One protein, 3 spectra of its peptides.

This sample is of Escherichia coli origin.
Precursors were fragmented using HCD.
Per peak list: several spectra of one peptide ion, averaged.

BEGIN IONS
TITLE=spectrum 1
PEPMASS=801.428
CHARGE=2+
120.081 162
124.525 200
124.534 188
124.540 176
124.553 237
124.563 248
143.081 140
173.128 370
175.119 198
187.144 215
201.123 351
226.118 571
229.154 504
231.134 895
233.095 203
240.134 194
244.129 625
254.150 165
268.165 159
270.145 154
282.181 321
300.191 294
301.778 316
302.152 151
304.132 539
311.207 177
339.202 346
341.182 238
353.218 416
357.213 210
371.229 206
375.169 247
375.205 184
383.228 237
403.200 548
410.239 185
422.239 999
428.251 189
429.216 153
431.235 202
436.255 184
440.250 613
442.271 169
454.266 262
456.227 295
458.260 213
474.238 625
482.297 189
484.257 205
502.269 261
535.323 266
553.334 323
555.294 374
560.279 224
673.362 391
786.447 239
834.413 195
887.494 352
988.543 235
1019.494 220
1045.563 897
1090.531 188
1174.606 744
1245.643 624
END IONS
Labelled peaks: b2 = 143.08 | y1 = 175.12 | b3-18 = 226.12 | b3 = 244.13 | b4-18 = 339.20 | b4 = 357.21 | b5-18 = 410.24 | b5 = 428.25 | y4 = 431.24 | y5 = 560.28 | y6 = 673.36 | y7 = 786.45 | y8 = 887.49 | y9 = 988.54 | y10 = 1045.56 | y11 = 1174.61 | y12 = 1245.64
Suggested sequence: AATLAEGTTIIENAAR (99%)

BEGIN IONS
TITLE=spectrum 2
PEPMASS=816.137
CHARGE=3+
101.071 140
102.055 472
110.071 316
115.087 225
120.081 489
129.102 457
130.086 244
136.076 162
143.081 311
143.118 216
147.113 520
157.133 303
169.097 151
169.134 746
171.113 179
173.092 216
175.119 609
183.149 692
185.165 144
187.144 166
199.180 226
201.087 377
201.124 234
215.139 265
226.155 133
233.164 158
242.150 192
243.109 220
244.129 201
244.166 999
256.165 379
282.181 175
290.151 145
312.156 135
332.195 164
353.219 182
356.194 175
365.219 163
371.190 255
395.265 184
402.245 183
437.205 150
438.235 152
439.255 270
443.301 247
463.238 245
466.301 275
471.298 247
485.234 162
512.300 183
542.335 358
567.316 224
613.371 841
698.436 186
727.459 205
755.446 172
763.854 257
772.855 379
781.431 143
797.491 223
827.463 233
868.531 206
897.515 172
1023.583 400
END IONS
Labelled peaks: Q immonium = 101.07 | E immonium = 102.06 | a2 = 115.09 | F immonium = 120.08 | y1-18 = 129.10 | y1-17 = 130.09 | b2 = 143.08 | y1 = 147.11 | y2-18 = 226.16 | y2 = 244.17 | b3 = 256.17 | int(ALP) = 282.18 | int(FAA) = 290.15 | int(LFA) = 332.20 | b4 = 353.22 | int(IQN) = 356.19 | int(EIQ) = 371.19 | int(ALPI) = 395.27 | int(PVEI) = 439.26 | b5 = 466.30 | int(PILF) = 471.30 | int(EIQN) = 485.23 | y9^2+ = 512.30 | int(PILFA) = 542.34 | int(PVEIQ) = 567.32 | int(PILFAA) = 613.37 | y14-17^2+ = 781.43 | b8 = 797.49 | y7 = 827.46 | b9 = 868.53 | y9 = 1023.58
Suggested sequence: AALPILFAALLAEEPVEIQNVPK (98%)

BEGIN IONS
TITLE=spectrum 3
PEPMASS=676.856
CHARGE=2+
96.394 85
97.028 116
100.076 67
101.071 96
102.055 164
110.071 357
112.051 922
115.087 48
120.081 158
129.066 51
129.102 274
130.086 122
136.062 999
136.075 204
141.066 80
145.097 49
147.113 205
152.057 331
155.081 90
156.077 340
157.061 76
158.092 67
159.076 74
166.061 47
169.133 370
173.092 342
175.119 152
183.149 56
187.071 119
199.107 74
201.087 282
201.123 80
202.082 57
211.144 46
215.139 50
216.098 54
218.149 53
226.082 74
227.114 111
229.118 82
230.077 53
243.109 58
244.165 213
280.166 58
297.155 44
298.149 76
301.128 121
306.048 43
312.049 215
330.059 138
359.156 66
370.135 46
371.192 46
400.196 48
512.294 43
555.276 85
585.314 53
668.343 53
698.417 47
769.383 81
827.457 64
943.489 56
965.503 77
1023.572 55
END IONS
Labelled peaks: Q immonium = 101.07 | E immonium = 102.06 | y1-18 = 129.10 | y1-17 = 130.09 | y1 = 147.11 | a2 = 173.09 | b2 = 201.09 | y2 = 244.17 | y9^2+ = 512.29 | p-17^2+ = 668.34 | y6 = 698.42 | y7 = 827.46 | y9 = 1023.57
Suggested sequence: AEEPVEIQNVPK (99%)

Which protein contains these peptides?
UDP-N-acetylglucosamine 1-carboxyvinyltransferase (murA, P0A749).

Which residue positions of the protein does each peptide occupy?
AALPILFAALLAEEPVEIQNVPK (24-46), AEEPVEIQNVPK (35-46), AATLAEGTTIIENAAR (172-187).

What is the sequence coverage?
The covered part amounts to 39 of 419 residues (9%).